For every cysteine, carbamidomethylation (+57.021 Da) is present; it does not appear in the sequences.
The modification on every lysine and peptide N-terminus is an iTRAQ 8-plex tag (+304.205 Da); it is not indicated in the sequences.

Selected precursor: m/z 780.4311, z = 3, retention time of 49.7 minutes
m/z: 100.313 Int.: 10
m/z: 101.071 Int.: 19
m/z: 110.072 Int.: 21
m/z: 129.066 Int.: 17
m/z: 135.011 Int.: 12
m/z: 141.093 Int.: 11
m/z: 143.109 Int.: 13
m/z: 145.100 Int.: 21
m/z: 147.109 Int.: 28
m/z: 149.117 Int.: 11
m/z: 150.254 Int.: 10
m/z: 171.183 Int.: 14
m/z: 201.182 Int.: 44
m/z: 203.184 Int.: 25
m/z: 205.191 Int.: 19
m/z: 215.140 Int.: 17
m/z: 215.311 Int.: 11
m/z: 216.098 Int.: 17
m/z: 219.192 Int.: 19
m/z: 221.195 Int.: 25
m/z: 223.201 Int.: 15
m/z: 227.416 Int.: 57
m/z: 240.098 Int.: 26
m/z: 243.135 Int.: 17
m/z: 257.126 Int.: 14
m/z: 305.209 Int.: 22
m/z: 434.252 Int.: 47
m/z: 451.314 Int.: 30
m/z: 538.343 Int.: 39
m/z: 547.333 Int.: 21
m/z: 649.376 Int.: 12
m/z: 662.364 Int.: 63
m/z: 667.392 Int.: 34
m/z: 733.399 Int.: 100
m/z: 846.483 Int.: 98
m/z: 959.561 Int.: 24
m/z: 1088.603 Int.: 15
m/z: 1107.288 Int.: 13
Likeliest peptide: ELDALLEQQNTIESK
How sure: 0.99
PTMs: only the fixed ones
Chemical formula: C87[13C]14H171N25[15N]2O35
Monoisotopic mass: 2338.2841 Da
Bond coverage: 10 of 14
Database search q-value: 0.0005
Precursor neutral mass: 2338.271 Da
Interpreted peaks: 101.071 is immonium Q | 305.209 is tag ion | 434.252 is b1 | 451.314 is y1 | 538.343 is y2 | 547.333 is b2 | 649.376 is y3-H2O | 662.364 is b3 | 667.392 is y3 | 733.399 is b4 | 846.483 is b5 | 959.561 is b6 | 1088.603 is b7

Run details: This sample is of Capra hircus origin. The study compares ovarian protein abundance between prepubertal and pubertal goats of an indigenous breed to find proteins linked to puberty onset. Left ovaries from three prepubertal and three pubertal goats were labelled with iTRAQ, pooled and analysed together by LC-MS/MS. Conditions of this sample: strain: Anhui white goat; material: ovary; itraq mix: prepubertal and pubertal ovaries. The peptides result from digestion with trypsin. For these measurements the instrument was Q Exactive HF.